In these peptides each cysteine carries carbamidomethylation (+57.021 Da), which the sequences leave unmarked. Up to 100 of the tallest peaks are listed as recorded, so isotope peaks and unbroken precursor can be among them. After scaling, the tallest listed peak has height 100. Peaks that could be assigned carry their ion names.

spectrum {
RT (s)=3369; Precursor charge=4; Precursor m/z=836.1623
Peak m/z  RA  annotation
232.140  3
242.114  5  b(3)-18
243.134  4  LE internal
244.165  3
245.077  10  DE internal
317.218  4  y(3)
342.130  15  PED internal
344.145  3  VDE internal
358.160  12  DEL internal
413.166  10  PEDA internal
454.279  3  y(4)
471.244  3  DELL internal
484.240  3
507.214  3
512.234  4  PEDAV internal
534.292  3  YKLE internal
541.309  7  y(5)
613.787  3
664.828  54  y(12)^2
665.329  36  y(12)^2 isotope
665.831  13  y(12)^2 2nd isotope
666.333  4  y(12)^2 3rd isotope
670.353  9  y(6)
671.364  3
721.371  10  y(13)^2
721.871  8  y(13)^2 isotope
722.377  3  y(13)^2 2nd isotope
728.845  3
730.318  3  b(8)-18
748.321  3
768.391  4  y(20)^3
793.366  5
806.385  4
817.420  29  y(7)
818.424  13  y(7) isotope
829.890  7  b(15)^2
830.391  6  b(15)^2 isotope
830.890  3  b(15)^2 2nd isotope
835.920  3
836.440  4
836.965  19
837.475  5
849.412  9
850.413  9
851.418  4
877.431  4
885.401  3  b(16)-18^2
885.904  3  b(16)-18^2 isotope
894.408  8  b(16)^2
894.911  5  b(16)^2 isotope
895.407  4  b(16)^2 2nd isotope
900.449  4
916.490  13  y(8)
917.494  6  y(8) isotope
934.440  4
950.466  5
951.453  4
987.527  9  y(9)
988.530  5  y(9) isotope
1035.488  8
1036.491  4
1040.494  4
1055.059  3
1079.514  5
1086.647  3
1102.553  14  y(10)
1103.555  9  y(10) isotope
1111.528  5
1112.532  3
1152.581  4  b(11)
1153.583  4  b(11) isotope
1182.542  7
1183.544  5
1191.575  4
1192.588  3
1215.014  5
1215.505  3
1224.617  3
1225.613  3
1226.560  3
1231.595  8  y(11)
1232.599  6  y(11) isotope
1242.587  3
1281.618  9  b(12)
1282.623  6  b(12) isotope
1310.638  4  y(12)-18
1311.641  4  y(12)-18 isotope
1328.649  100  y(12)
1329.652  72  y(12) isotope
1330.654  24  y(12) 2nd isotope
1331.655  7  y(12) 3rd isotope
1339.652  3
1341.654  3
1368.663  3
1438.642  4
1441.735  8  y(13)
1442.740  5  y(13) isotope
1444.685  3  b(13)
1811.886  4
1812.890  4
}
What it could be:
- TTGCSGLAYKLEYVDELLPEDAVFESHGIK - almost certain
Modified residues: only the fixed ones | Calculated mass: 3340.6173 Da | Mass error: +0.8 ppm | Explained intensity: 76% | Precursor neutral mass: 3340.620 Da | Order taken from the database: T1-K10, V14-D15, G28-K30

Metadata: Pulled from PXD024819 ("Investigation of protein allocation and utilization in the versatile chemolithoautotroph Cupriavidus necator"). Species sampled: Cupriavidus necator H16. The sample: strain: H16 (DSM 428); genome: GCA_000009285.2; material: whole cells; setting: chemostat steady state; medium: minimal medium, ammonium limitation (fructose carbon source); dilution rate: 0.20 per hour. Cleavage enzyme: trypsin. Instrument = Q Exactive HF; fragmentation = HCD.